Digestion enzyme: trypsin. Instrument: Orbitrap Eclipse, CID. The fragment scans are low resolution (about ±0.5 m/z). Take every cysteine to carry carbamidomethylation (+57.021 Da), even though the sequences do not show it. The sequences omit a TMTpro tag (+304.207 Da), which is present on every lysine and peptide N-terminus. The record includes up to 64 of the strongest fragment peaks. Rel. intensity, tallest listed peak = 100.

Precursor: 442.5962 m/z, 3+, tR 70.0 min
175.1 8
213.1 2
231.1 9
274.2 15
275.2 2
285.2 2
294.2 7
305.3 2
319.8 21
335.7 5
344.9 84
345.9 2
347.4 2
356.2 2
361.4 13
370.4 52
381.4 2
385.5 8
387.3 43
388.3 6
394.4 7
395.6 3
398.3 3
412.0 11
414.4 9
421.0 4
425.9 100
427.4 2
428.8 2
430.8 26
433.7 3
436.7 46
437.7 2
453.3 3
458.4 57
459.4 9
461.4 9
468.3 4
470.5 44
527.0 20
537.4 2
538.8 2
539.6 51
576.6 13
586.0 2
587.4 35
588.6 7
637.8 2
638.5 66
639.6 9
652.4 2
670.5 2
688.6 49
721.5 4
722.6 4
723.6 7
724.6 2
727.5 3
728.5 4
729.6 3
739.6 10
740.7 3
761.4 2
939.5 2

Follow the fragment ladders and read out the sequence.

Precursor m/z 442.5962, charge 3+, neutral mass 1324.767 Da.

y-ion ladder, read starting at the C-terminus, from H2O plus a proton (19.018):
y1 175.1: +156.1 = R
y2 274.2: +99.1 = V
y3 387.3: +113.1 = L/I
y4 458.4: +71.1 = A
y5 587.4: +129.0 = E
y6 688.6: +101.2 = T
What is left from the last y ion to MH+: 637.2 = a gap consistent with F + W, or M(+15.99) + W, after taking off the terminal +304.21

The b-ion series, read from the N-terminus, with a start of 1.007 (one proton):
b1 468.3: +467.3 = Y with the terminal +304.21
b3 638.5: +170.2 = a gap consistent with A + V, or G + L/I
b4 739.6: +101.1 = T
b6 939.5: +199.9 = a gap consistent with A + E, or L/I + S, or T + V
The whole peptide (MH+ - H2O) lies 368.3 above the last b ion, matching a stretch that the mass alone does not identify

Combined: Y<gap 170.2>TEALVR. These steps give only the mass of each gap. I and L are not distinguished.

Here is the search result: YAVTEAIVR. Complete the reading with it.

The gap of 170.2 is AV, calculated 170.106.
Peptide mass: 1324.768 Da (calculated).

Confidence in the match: very strong, 99%
Peak labels: 175.1: y1, 274.2: y2, 294.2: y5 2+, 319.8: b3 2+, 344.9: y6 2+, 361.4: b4-H2O 2+, 370.4: b4 2+, 387.3: y3, 388.3: y3 isotope, 394.4: y7 2+, 425.9: b5-H2O 2+, 436.7: prec-H2O 3+, 458.4: y4, 459.4: y4 isotope, 461.4: b6-H2O 2+, 468.3: b1, 470.5: b6 2+, 527.0: b7 2+, 576.6: b8 2+, 587.4: y5, 588.6: y5 isotope, 638.5: b3, 639.6: b3 isotope, 670.5: y6-H2O, 688.6: y6, 721.5: b4-H2O, 739.6: b4, 740.7: b4 isotope, 939.5: b6